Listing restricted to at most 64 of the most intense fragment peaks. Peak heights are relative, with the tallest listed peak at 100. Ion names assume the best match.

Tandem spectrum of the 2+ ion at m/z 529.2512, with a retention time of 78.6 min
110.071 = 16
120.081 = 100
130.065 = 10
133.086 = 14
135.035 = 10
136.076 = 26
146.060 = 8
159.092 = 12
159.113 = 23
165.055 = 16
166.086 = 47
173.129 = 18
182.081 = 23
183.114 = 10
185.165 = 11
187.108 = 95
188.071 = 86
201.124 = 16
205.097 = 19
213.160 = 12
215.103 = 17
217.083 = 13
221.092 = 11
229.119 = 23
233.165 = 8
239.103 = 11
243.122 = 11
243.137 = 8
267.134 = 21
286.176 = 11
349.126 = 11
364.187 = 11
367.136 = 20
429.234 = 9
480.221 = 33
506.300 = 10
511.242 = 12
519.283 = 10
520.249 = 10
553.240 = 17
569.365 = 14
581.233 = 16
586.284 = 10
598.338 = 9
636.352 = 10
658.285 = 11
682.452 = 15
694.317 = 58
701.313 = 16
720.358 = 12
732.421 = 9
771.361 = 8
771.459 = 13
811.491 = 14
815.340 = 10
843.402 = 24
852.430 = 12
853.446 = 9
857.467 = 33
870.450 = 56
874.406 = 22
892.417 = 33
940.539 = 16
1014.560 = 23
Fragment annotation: 166.086 y1 +F | 267.134 y2 +T | 364.187 y3 +P | 843.402 y7 | 215.103 b2 +DV | 581.233 b5 +NDH | 694.317 b6 +L | 892.417 b8 +PT | 874.406 b8-H2O | 187.108 a2 | 553.240 a5 | 520.249 precursor-H2O 2+ | 367.136 internal NDH | 480.221 internal NDHL | 110.071 imm H | 120.081 imm F
Best hit: DVNDHLPTF (99%)
Formula: C47H68N12O16 | Explained intensity: 42% | Species: Homo sapiens | Residues whose order the peaks leave open: D1-V2, N3-H5

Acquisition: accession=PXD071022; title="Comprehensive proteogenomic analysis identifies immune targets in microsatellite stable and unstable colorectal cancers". The sample derives from Homo sapiens. HLA class I immunopeptidomics of primary colorectal tumours was combined with matched RNA-seq. The aim was to find tumour-associated and aberrantly expressed tumour-specific antigens, and to test whether microsatellite-stable tumours are antigen poor compared with microsatellite-unstable ones. Each tumour gave one immunoprecipitation, injected twice. Sample conditions: material: primary tumor tissue (large intestine); clinical group: colorectal adenocarcinoma; extract: HLA class I peptides (W6/32 immunoprecipitation). The peptides were measured without protease digestion. Data were collected on Orbitrap Ascend.